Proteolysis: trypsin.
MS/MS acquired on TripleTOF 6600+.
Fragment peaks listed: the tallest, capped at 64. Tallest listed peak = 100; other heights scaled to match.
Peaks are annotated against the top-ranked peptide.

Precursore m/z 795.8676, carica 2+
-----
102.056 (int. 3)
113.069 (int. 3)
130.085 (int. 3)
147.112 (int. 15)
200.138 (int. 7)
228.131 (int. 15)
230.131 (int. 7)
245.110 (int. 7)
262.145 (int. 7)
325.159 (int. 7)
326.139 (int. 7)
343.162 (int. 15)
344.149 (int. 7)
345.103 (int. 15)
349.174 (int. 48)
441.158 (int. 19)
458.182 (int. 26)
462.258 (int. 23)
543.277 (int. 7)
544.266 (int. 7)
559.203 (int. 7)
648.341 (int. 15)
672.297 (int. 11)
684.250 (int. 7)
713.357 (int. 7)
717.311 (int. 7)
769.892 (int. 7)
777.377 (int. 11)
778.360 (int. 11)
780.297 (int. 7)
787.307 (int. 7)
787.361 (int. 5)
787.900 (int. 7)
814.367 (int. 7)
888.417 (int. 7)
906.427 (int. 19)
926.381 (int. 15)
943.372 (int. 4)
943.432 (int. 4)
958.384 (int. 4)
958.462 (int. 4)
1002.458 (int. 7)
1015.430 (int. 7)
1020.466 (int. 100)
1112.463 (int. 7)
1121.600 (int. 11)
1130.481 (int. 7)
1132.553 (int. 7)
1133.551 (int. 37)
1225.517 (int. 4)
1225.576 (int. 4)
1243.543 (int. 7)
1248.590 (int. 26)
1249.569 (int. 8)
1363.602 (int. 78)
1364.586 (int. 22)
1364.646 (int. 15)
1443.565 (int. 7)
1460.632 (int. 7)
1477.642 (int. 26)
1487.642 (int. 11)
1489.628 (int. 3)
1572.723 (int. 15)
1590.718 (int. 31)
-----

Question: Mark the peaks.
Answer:
147.11,y1 +K
349.17,y3 +SD
462.26,y4 +I
648.34,y5 +W
777.38,y6 +E
906.43,y7 +E
1020.47,y8 +N
1133.55,y9 +I
1248.59,y10 +D
1363.60,y11 +D
1477.64,y12 +N
228.13,b2 +LN
343.16,b3 +D
458.18,b4 +D
814.37,b7 +INE
130.09,y1-NH3
245.11,y2-NH3
888.42,y7-H2O
1002.46,y8-H2O
1460.63,y12-NH3
326.14,b3-NH3
441.16,b4-NH3
926.38,b8-NH3
1112.46,b9-NH3
1225.52,b10-NH3
200.14,a2
787.36,parent-NH3(2+)
345.10,int(NDD)
102.06,imm E

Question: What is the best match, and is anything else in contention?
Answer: LNDDINEEWISDK
Match probability: 99%

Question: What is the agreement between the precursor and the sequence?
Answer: Against the calculated m/z of 795.8677, the error is -0.2 ppm.

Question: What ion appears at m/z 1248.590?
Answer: It is y10 at m/z 1248.590: the last 10 residues (DINEEWISDK), charge 1+.

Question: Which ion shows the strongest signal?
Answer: The peak at m/z 1020.466 is y8: the last 8 residues (NEEWISDK), charge 1+.

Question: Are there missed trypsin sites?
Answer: Zero missed sites.